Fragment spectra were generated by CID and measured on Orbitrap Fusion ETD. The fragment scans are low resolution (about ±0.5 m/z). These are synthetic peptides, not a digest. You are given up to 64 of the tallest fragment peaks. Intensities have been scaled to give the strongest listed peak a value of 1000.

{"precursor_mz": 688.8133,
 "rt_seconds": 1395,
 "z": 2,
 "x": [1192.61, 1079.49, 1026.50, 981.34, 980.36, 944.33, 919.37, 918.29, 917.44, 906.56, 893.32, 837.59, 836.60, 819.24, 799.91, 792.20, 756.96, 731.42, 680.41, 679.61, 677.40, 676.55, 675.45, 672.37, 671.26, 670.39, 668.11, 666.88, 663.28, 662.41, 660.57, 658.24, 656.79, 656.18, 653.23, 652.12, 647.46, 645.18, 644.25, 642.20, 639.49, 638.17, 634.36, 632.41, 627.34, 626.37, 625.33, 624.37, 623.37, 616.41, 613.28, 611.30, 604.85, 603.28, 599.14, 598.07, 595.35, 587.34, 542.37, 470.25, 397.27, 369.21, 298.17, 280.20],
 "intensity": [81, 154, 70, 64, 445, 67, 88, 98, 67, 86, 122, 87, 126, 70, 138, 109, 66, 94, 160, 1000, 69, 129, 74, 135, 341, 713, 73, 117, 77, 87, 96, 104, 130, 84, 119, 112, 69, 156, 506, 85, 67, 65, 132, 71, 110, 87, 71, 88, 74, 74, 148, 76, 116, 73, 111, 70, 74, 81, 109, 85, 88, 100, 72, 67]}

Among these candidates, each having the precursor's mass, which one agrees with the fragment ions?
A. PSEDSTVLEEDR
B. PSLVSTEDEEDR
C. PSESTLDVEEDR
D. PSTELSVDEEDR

Best fit: B

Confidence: almost certain
Ion assignments:
y6 792.20
y7 893.32
y8 980.36
y9 1079.49
y10 1192.61
b3 298.17
b4 397.27
b3-18 280.20
a4 369.21
precursor-18^2+ 679.61
y8 iso1 981.34